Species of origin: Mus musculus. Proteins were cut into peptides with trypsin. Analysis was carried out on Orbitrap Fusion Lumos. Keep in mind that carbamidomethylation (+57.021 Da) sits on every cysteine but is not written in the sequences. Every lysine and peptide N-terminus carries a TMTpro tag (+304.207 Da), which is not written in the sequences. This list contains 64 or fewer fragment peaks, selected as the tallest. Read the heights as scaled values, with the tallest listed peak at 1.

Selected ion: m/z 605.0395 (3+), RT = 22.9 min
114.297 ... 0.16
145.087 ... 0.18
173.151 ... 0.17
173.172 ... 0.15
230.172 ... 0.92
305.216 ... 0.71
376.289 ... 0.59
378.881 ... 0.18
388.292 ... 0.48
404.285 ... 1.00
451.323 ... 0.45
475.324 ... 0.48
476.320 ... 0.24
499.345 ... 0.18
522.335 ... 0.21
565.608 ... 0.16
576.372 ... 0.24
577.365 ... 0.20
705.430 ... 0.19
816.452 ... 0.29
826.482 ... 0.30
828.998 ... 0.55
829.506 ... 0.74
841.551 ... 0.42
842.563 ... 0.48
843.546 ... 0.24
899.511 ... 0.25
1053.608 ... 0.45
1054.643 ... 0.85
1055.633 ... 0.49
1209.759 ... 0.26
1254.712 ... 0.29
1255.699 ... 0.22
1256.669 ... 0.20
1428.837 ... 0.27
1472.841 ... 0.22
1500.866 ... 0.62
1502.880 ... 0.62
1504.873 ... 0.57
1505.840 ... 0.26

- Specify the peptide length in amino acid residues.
  Residue count: 8.

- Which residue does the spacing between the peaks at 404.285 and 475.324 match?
  A difference of 71.039 is observed; it matches alanine (A), residue mass 71.037.

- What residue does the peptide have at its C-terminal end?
  Lysine, i.e. K.

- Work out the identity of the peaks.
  {"y1": 451.323, "y3^2": 499.345, "y5": 1209.759, "y7^2": 705.430, "b1": 404.285, "b2": 475.324, "b5": 816.452, "a1": 376.289, "a3": 576.372, "whole tag": 305.216}

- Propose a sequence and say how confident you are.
  #1 VAEPDNKK: very strong